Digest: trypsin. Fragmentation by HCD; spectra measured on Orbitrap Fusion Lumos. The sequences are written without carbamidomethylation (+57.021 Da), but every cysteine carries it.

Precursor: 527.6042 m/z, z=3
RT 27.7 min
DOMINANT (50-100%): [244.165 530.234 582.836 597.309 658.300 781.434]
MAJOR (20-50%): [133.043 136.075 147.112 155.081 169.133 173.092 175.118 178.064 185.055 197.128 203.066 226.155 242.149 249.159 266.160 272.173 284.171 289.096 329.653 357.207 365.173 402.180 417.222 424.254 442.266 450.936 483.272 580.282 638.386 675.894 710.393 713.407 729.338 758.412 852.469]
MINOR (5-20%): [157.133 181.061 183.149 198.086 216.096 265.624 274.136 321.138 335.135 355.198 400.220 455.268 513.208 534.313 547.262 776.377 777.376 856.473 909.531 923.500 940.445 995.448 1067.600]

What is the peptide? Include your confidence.
CQLQQAAALNAQHK [almost certain]

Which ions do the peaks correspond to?
- a1, 133.043
- y1, 147.112
- y2-H2O, 266.160
- y2, 284.171
- b2, 289.096
- b3, 402.180
- y4, 483.272
- b4-NH3, 513.208
- b4, 530.234
- y5-NH3, 580.282
- y5, 597.309
- b5, 658.300
- y6, 710.393
- b6, 729.338
- y7, 781.434
- y8, 852.469
- y9, 923.500

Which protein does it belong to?
Splicing factor ESS-2 homolog (ESS2, Q96DF8), residues 263 to 276.

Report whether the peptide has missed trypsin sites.
No, none.

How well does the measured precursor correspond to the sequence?
The theoretical value, m/z 527.6036, yields a relative error of +1.2 ppm.

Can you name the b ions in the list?
b2, b3, b4, b5 and b6.